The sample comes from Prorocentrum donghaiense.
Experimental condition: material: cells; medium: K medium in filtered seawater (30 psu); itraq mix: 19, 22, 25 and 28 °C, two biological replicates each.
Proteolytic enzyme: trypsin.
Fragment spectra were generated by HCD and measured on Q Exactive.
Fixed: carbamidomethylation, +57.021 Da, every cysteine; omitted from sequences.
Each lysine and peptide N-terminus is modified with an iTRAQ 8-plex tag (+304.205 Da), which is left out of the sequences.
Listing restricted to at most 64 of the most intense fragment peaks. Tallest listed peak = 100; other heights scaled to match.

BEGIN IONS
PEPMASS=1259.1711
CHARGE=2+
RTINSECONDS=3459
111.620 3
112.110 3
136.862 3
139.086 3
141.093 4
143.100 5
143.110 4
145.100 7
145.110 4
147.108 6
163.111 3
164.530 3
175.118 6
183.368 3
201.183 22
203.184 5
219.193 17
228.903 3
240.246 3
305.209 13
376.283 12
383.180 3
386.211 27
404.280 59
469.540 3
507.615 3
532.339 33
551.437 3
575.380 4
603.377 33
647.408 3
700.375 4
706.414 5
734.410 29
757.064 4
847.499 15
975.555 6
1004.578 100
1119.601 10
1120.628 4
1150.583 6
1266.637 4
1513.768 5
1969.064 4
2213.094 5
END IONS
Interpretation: VQAMIQEFFN(+0.98)GKEPNR
Assignment confidence: fairly confident, 90%
Other contenders: none found
Modifications: deamidation on N10 | Calculated monoisotopic mass: 2516.3307 Da | Precursor error: -1.2 ppm | Share of listed intensity explained: 67% | Bond coverage: 10 of 15
Peak labels:
| m/z | ion |
|---|---|
| 175.118 | y1 |
| 376.283 | a1 |
| 386.211 | y3 |
| 404.280 | b1 |
| 532.339 | b2 |
| 575.380 | a3 |
| 603.377 | b3 |
| 734.410 | b4 |
| 847.499 | b5 |
| 975.555 | b6 |
| 1004.578 | y6 |
| 1119.601 | y7 |
| 1513.768 | b10 |